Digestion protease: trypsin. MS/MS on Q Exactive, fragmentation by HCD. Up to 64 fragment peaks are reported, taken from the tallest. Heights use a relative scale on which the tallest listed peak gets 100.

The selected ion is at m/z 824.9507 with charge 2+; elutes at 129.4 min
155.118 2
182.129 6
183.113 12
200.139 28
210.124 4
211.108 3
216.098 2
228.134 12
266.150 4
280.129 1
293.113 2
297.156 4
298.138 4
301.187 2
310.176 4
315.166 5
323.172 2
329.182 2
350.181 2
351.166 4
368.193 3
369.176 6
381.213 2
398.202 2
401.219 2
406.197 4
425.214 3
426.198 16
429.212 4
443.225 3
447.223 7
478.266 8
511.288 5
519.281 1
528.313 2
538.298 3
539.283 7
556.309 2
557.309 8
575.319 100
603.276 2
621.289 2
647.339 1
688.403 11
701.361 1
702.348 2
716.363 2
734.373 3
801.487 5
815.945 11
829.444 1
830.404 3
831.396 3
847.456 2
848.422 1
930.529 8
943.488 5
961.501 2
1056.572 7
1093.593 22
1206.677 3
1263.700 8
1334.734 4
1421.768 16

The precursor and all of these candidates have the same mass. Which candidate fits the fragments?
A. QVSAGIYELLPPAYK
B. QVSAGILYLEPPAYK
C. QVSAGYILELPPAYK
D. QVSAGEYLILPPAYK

Candidate A.

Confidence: 99%
Ion assignments:
575.319: y5
200.139: a2
1093.593: y9
426.198: b5-NH3
1421.768: y13
228.134: b2
688.403: y6
815.945: prec-H2O++
478.266: y4
1263.700: y11
930.529: y8
1056.572: b10-H2O
539.283: b6-NH3
369.176: b4-NH3
801.487: y7
943.488: b9-H2O
315.166: b3
297.156: b3-H2O
429.212: internal-PPAY
210.124: b2-H2O
266.150: internal-PPA
310.176: y2
406.197: internal-IYE
298.138: b3-NH3
1334.734: y12
830.404: b8-H2O
368.193: b4-H2O
425.214: b5-H2O
538.298: b6-H2O
1206.677: y10
211.108: b2-NH3
831.396: b8-NH3
443.225: b5
702.348: b7-NH3
293.113: internal-YE
216.098: internal-SAG
329.182: internal-SAGI
556.309: b6
961.501: b9
381.213: y3
528.313: a6
701.361: b7-H2O
848.422: b8
519.281: internal-IYEL